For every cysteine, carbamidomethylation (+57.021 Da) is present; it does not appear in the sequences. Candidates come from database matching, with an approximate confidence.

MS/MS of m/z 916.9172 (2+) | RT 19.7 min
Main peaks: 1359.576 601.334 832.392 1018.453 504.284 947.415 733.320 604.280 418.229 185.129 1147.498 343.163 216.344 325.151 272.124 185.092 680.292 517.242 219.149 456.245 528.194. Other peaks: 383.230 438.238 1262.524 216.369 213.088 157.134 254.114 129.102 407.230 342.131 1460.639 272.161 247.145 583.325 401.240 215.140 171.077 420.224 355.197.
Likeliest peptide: IASTTPDEADVESGGGNGR
Reliability: confident
Molecular formula: C72H117N23O33
Calculated monoisotopic mass: 1831.8184 Da
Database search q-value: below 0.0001
Protein's organism: Echinococcus multilocularis
Measured neutral mass: 1831.820 Da
Order not shown by the fragments: I1-A2, G14-R19
Peaks accounted for: 157.134 a2, 185.092 PD-CO internal, 185.129 b2, 213.088 PD internal, 272.161 b3, 342.131 PDE internal, 355.197 b4-H2O, 456.245 b5-H2O, 517.242 y6, 528.194 PDEAD internal, 604.280 y7, 680.292 y14^2, 733.320 y8, 832.392 y9, 947.415 y10, 1018.453 y11, 1147.498 y12, 1262.524 y13, 1359.576 y14

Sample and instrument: The sample is from Echinococcus multilocularis. Vesicle tissue lysed in 8 M urea, reduced, alkylated, short SDS-PAGE, lane cut into five slices, in-gel trypsin digestion; nanoLC C18 40-min gradient on Q Exactive, data-dependent top-10 label-free acquisition. Proteins were subjected to digestion with trypsin. Fragmentation: HCD.